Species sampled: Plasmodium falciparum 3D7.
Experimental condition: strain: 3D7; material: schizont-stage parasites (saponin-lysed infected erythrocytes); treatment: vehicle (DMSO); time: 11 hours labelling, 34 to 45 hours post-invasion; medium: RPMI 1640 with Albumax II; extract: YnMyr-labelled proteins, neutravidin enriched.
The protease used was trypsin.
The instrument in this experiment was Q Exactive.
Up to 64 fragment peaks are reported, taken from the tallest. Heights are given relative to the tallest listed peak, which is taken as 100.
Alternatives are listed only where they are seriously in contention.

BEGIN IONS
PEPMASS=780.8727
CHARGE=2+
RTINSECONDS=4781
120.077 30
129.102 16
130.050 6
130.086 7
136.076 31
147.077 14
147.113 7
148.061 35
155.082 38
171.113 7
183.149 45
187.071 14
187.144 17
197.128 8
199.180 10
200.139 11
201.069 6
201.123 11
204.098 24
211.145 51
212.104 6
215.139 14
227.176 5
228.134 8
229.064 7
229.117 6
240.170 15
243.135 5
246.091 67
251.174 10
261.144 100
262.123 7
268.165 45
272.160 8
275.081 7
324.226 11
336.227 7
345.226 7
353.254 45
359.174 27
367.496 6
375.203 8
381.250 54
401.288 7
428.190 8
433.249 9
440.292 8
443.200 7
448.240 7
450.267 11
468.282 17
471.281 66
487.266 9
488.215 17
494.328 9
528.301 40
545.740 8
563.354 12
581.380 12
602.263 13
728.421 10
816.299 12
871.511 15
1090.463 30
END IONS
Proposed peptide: MNIENC(+57.02)ASLGPLLE [confident, 99%]
Modifications: carbamidomethylation on C6
Monoisotopic mass: 1559.7324 Da
Backbone bonds with an ion: 9 of 13
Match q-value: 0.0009
Species: Plasmodium falciparum
Assignments: 130.050 -> y1-H2O+, 148.061 -> y1+, 229.064 -> b2-NH3+, 243.135 -> y2-H2O+, 246.091 -> b2+, 261.144 -> y2+, 268.165 -> int(LGP), 272.160 -> int(ASL), 324.226 -> int(PLL), 359.174 -> b3+, 381.250 -> int(LGPL), 471.281 -> y4+, 488.215 -> b4+, 528.301 -> y5+, 602.263 -> b5+, 728.421 -> y7+, 816.299 -> b7-NH3+, 1090.463 -> b10+